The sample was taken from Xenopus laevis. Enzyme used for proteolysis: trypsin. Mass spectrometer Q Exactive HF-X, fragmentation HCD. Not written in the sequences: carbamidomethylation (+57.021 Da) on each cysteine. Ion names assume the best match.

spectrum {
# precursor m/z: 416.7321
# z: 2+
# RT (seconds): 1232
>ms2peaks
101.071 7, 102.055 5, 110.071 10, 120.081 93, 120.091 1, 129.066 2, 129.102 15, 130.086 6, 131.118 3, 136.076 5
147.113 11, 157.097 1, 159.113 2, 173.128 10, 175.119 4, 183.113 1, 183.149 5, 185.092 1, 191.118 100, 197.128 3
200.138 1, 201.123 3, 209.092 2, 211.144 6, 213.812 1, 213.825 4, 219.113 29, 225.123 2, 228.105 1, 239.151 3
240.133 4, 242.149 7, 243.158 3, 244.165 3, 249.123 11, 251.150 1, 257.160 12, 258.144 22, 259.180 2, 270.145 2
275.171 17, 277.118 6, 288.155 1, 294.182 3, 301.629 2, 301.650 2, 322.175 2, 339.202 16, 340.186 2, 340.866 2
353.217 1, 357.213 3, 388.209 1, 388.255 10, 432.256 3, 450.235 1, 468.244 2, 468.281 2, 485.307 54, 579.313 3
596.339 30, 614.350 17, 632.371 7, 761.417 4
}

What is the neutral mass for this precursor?
831.450 Da, from (m/z − 1.00728) × 2.

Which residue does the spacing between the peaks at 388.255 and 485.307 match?
The interval measures 97.052 and matches proline (P), residue mass 97.053.

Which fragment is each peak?
147.11 y(1) +K; 275.17 y(2) +Q; 388.26 y(3) +L; 485.31 y(4) +P; 243.16 y(4)++; 614.35 y(5) +E; 761.42 y(6) +F; 219.11 b(2) +AF; 129.10 y(1)-H2O; 130.09 y(1)-NH3; 257.16 y(2)-H2O; 258.14 y(2)-NH3; 468.28 y(4)-NH3; 596.34 y(5)-H2O; 191.12 a(2); 183.15 int PL-CO; 211.14 int PL; 242.15 int LQ; 249.12 int FE-CO; 277.12 int FE; 322.18 int EPL-H2O; 339.20 int PLQ; 340.19 int EPL; 468.24 int EPLQ; 101.07 Imm-Q; 102.06 Imm-E; 120.08 Imm-F

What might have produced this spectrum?
AFEPLQK [99%]